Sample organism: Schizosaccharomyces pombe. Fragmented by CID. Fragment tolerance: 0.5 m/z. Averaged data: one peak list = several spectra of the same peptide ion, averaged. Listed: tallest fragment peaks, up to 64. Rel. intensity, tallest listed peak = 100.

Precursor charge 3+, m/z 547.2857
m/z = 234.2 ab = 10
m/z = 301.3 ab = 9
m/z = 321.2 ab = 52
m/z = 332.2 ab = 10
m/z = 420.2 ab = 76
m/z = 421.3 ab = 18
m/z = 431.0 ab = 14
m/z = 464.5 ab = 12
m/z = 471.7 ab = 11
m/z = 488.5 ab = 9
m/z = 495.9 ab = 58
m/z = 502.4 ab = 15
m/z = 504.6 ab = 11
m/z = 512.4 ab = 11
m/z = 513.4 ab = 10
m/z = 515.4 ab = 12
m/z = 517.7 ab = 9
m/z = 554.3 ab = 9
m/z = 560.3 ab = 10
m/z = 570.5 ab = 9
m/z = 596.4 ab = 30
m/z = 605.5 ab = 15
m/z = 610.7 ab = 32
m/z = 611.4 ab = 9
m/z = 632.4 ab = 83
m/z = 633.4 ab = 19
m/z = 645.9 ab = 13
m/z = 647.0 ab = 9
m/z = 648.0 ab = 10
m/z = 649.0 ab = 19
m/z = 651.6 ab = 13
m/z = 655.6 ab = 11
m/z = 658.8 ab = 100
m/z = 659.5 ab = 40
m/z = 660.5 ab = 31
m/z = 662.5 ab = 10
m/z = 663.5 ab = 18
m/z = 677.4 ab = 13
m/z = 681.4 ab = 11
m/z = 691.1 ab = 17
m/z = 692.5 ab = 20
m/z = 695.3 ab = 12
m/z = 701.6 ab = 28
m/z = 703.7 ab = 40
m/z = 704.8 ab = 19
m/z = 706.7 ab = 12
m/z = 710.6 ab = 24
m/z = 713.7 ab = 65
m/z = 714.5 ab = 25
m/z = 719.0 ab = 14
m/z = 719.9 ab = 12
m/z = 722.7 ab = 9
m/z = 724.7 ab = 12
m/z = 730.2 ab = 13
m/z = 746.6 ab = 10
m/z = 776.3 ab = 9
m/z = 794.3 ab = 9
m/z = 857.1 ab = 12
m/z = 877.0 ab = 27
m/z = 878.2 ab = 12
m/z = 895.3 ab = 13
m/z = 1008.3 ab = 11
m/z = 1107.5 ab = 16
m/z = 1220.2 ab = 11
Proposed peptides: {"SDEVESFTIVLVSSK": 0.99}
Elemental formula: C72H118N16O27; Calculated mass: 1638.8352 Da; Share of listed intensity explained: 40%; Backbone bonds with an ion: 10 of 14; From protein: F-actin-capping protein subunit alpha (acp1, Q10434); Position in protein: 130-144; Organism: Schizosaccharomyces pombe
Interpreted peaks: 234.2 y2 | 321.2 y3 | 332.2 b3 | 420.2 y4 | 421.3 y4 iso1 | 431.0 b4 | 495.9 b9-H2O^2+ | 504.6 b9^2+ | 515.4 y5-H2O | 554.3 b10^2+ | 560.3 b5 | 605.5 y11^2+ | 610.7 b11^2+ | 632.4 y6 | 633.4 y6 iso1 | 703.7 b13^2+ | 794.3 b7 | 895.3 b8 | 1008.3 b9 | 1107.5 b10